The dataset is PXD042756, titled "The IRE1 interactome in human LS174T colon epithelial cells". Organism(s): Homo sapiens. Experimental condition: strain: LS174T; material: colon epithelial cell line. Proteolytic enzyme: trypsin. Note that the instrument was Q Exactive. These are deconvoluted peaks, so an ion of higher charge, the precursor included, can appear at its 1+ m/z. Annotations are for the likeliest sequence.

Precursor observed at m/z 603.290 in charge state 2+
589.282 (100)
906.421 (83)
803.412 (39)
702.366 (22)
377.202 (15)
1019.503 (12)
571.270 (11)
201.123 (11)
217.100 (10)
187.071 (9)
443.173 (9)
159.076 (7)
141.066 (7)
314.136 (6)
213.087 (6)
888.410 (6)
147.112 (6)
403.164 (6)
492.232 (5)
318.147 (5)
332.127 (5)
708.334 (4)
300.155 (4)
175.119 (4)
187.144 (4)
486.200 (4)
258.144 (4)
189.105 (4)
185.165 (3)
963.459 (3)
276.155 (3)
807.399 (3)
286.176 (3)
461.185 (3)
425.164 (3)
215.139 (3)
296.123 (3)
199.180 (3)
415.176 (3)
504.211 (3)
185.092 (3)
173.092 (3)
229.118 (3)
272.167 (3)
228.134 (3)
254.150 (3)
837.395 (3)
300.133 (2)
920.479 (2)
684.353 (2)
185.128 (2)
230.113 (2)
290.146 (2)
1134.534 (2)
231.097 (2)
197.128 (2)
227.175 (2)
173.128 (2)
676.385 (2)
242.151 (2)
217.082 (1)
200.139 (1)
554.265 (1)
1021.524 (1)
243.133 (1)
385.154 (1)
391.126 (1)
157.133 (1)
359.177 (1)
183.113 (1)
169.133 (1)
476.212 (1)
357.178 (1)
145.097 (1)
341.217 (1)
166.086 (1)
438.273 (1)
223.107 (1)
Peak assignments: [(147.112, "y1"), (276.155, "y2"), (377.202, "y3"), (492.232, "y4"), (589.282, "y5"), (702.366, "y6"), (803.412, "y7"), (906.421, "y8"), (1019.503, "y9"), (1134.534, "y10"), (187.071, "b2"), (300.155, "b3"), (403.164, "b4"), (504.211, "b5"), (258.144, "y2-18"), (571.270, "y5-18"), (684.353, "y6-18"), (888.410, "y8-18"), (385.154, "b4-18"), (486.200, "b5-18"), (159.076, "a2"), (185.092, "int. PD-28"), (187.144, "int. TL-28"), (189.105, "int. IC-28"), (197.128, "int. TL-18"), (201.123, "int. DI-28"), (213.087, "int. PD"), (215.139, "int. TL"), (217.082, "int. DT"), (217.100, "int. IC"), (229.118, "int. DI"), (231.097, "int. TE"), (296.123, "int. PDT-18"), (314.136, "int. PDT"), (318.147, "int. ICT"), (332.127, "int. DIC"), (443.173, "int. PDTE")]
Putative peptide: ADICTLPDTEK [99%]
PTMs: none; Formula: C50H84N12O20S; Observed mass: 1204.565 Da